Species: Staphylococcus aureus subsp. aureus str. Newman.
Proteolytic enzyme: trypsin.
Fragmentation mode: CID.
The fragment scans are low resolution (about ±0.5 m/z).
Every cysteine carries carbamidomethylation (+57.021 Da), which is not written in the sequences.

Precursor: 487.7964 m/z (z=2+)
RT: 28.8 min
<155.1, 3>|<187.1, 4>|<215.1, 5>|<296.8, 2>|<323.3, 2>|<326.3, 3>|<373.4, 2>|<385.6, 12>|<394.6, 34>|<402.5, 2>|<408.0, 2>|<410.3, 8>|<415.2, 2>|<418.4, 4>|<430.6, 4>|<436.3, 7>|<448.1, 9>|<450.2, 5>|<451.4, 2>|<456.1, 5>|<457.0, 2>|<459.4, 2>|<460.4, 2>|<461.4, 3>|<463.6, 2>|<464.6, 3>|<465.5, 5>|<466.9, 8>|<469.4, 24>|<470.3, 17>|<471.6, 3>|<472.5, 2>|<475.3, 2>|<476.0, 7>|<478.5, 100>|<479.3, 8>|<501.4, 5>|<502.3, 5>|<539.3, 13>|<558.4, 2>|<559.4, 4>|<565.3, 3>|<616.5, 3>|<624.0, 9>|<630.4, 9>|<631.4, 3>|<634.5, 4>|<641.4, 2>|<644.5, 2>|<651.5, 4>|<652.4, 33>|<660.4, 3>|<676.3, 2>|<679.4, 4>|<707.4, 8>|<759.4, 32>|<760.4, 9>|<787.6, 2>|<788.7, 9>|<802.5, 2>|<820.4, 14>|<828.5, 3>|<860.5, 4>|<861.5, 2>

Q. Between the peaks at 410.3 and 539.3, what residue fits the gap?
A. The difference is 129.0, which corresponds to glutamate (E), residue mass 129.0.

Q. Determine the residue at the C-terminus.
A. K, that is, lysine.

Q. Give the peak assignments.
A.
155.1 y1 +K[Label:13C(6)15N(2)]
410.3 y4 +AAI
539.3 y5 +E
652.4 y6 +L
788.7 y7 +K[Label:13C(6)15N(2)]
394.6 y7(2+)
187.1 b2 +GE
323.3 b3 +K[Label:13C(6)15N(2)]
436.3 b4 +L
565.3 b5 +E
707.4 b7 +AA
820.4 b8 +I
634.5 y6-18
418.4 b4-18
802.5 b8-18
679.4 a7
478.5 precursor-18(2+)

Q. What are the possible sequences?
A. GEK[Label:13C(6)15N(2)]LEAAIK[Label:13C(6)15N(2)] 99%